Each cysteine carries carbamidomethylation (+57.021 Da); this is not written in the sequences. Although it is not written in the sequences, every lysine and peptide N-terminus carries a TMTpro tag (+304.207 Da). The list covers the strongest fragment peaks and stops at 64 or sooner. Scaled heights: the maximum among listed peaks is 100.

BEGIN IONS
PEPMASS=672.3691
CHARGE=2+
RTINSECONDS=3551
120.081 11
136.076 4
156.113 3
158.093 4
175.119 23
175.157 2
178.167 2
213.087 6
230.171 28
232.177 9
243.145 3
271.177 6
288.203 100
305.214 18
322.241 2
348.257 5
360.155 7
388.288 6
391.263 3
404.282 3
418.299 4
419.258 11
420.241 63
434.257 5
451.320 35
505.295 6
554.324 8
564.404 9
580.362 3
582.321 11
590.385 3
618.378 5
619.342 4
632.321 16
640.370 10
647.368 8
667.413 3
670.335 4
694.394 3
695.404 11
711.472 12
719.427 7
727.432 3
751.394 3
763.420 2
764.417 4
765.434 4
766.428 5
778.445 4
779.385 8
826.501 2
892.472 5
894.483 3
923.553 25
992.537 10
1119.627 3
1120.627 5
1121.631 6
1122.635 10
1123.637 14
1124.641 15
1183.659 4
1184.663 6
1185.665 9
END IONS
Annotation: 175.119 -> y1 +R | 288.203 -> y2 +I | 419.258 -> b1 +N | 582.321 -> b2 +Y | 695.404 -> b3 +L | 158.093 -> y1-NH3 | 271.177 -> y2-NH3 | 778.445 -> b4-CH4SO | 992.537 -> b6-CH4SO | 391.263 -> a1 | 554.324 -> a2 | 667.413 -> a3 | 640.370 -> precursor-CH4SO²⁺ | 136.076 -> Y immonium | 305.214 -> tag ion
What it could be:
  NYLM(ox)VDIR (prob. 0.95)
Explained intensity: 35% | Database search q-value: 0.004 | Residues the ladder does not order: M4-D6

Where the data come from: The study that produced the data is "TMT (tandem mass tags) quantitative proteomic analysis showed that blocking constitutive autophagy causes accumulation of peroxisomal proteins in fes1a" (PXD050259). The sample analysed here came from Arabidopsis thaliana. Sample conditions: material: seedlings; medium: MS solid medium. Digestion of the proteins employed trypsin. The instrument in this experiment was Q Exactive HF; ions were fragmented by HCD.